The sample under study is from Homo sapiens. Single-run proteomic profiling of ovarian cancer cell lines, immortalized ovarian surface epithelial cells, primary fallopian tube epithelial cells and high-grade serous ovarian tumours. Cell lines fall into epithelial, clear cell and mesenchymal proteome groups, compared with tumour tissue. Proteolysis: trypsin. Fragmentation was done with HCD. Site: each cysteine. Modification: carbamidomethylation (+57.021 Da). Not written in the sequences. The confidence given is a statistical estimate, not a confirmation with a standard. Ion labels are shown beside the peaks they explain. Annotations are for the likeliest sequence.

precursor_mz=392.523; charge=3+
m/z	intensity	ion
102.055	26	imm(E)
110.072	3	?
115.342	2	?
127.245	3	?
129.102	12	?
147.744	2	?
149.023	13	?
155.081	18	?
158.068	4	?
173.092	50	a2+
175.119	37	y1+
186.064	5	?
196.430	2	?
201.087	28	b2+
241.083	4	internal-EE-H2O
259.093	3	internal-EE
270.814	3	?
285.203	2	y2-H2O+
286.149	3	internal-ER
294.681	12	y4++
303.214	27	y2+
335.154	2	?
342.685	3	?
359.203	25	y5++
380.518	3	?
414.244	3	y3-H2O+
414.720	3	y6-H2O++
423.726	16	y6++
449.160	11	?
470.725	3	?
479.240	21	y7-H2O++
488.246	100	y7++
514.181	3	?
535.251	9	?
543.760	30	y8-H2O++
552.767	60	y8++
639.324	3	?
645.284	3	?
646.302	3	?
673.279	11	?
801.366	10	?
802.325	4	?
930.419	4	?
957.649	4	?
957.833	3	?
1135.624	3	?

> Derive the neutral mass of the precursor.
1174.547 Da, which is the difference m/z − 1.00728 multiplied by 3.

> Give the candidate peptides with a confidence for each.
AEEEEREKR (confidence 90%)

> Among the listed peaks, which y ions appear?
y1, y2, y4, y5, y6, y7 and y8.

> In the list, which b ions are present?
b2.

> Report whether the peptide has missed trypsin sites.
2, after R6 and K8.